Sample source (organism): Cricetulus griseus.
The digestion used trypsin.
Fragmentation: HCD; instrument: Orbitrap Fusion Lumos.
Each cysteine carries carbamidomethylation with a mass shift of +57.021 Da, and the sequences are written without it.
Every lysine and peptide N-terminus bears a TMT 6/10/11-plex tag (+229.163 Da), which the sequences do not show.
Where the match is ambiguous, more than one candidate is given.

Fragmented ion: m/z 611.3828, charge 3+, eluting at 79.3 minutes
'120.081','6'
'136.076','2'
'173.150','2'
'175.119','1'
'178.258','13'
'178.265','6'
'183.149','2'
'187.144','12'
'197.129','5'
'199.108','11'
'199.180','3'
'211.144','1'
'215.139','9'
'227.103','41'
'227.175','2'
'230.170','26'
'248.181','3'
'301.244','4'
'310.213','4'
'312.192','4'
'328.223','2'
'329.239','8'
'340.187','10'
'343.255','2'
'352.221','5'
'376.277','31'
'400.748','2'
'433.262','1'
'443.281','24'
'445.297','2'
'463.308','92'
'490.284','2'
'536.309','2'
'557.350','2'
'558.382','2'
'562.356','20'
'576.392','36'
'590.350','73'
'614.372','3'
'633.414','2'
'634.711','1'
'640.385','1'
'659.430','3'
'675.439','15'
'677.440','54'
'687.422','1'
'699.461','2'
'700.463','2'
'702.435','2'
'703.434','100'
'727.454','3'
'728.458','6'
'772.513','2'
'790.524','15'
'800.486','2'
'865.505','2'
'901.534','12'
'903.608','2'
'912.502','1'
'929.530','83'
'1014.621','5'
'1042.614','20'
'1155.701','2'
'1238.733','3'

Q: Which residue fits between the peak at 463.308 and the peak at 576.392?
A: The gap equals 113.084 and corresponds to leucine or isoleucine (L/I), which has a residue mass of 113.084.

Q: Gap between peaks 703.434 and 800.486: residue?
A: The gap equals 97.052 and corresponds to proline (P), which has a residue mass of 97.053.

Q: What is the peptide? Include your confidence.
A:
1. VNFLPEIITLSK (prob. 99%)

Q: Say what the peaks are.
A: 703.434 is b4; 463.308 is y2; 929.530 is b6; 590.350 is b3; 677.440 is y4; 227.103 is internal PE; 576.392 is y3; 376.277 is y1; 230.170 is tag ion; 443.281 is b2; 562.356 is a3; 1042.614 is b7; 675.439 is a4; 790.524 is y5; 187.144 is internal IT-CO; 901.534 is a6; 199.108 is internal PE-CO; 340.187 is internal LPE; 215.139 is internal IT; 329.239 is b1; 120.081 is Imm-F; 197.129 is internal IT-H2O; 1014.621 is a7; 310.213 is internal IIT-H2O; 301.244 is a1; 1238.733 is b9-H2O; 659.430 is y4-H2O; 199.180 is internal II-CO; 903.608 is y6; 772.513 is y5-H2O; 445.297 is y2-H2O; 800.486 is b5; 183.149 is internal LP-CO; 328.223 is internal IIT; 558.382 is y3-H2O; 1155.701 is b8; 227.175 is internal II; 211.144 is internal LP; 912.502 is b6-NH3

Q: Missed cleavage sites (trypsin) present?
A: Missed sites: 0.

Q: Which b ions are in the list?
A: b1, b2, b3, b4, b5, b6, b7 and b8.

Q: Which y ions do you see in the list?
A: y1, y2, y3, y4, y5 and y6.